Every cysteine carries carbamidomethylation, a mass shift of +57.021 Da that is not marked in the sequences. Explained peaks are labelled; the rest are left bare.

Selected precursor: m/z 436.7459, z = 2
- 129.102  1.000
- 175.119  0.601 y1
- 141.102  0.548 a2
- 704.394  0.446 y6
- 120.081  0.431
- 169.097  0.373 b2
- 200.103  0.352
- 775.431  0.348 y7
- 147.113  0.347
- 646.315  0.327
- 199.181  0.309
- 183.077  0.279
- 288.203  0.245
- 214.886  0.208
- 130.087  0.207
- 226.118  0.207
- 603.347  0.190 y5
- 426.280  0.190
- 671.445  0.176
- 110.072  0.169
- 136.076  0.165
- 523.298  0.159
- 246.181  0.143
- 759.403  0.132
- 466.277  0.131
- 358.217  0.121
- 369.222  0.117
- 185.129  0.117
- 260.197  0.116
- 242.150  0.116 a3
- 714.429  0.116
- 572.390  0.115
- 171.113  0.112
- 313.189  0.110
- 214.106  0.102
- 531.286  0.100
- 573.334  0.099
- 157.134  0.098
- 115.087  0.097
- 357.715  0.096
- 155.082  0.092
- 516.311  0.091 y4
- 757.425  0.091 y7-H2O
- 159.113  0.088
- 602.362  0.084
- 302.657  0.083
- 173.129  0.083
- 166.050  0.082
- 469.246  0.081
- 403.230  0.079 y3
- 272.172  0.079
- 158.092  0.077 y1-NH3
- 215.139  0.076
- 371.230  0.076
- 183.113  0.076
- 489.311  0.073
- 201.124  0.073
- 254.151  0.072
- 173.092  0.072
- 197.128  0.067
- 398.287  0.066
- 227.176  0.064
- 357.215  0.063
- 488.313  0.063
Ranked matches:
1) PATSIVER (99%)
Mods: none | Chemical formula: C37H65N11O13 | Precursor mass error: +1.0 ppm | Share of listed intensity explained: 27% | Backbone bonds with an ion: 6 of 7 | From protein: glutamate synthase (ferredoxin) (LOC100827937, I1GRK9) | Protein's organism: Brachypodium distachyon | Measured neutral mass: 871.477 Da | Peptide ends: one end was not made by the enzyme | Order not fixed by the main ion series: V6-E7

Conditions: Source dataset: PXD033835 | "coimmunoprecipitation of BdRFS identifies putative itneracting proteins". Sample from Brachypodium distachyon. Conditions of this sample: material: leaf; health: healthy; extract: co-immunoprecipitation eluate, in-gel trypsin digest. Cleavage enzyme: trypsin. Instrument = Q Exactive HF; fragmentation = HCD.